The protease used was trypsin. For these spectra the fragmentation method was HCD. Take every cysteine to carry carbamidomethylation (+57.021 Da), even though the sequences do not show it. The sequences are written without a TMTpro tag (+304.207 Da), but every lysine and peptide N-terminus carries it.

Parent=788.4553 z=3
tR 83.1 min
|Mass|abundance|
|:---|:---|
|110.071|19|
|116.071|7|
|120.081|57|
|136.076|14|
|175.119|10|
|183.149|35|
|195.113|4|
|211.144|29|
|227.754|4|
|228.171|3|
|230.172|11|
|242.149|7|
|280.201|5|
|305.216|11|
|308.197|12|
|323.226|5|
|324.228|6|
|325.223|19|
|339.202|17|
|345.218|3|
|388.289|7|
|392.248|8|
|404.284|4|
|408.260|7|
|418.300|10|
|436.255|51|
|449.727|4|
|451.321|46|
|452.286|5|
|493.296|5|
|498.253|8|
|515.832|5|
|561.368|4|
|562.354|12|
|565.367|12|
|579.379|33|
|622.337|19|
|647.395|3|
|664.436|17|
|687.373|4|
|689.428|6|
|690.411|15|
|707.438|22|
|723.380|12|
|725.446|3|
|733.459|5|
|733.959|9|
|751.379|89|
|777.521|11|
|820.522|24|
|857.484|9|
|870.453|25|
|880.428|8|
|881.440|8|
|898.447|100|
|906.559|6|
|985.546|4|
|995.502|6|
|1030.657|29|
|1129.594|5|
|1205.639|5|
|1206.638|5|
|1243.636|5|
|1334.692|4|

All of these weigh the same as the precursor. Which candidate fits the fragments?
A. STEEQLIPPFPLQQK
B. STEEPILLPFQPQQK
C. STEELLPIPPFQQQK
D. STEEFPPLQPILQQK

Choice D, STEEFPPLQPILQQK. Matching the b and y ions to the spectrum gives 8 for A, 7 for B, 7 for C and 14 for D.

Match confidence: 99%
Peak annotations:
120.08 immonium F
183.15 internal PL-CO
195.11 internal PP
211.14 internal PL
242.15 internal LQ
305.22 cleaved tag
308.20 internal PPL
324.23 internal PIL
339.20 internal PLQ
392.25 b1
436.26 internal PPLQ
451.32 y1
452.29 internal LQPI
493.30 b2
515.83 y6++
561.37 y2-H2O
562.35 y2-NH3
579.38 y2
622.34 b3
689.43 y3-H2O
690.41 y3-NH3
707.44 y3
733.46 y10++
733.96 y10++ 13C
751.38 b4
820.52 y4
870.45 a5
898.45 b5
995.50 b6
1030.66 y6
1205.64 b8
1206.64 b8 13C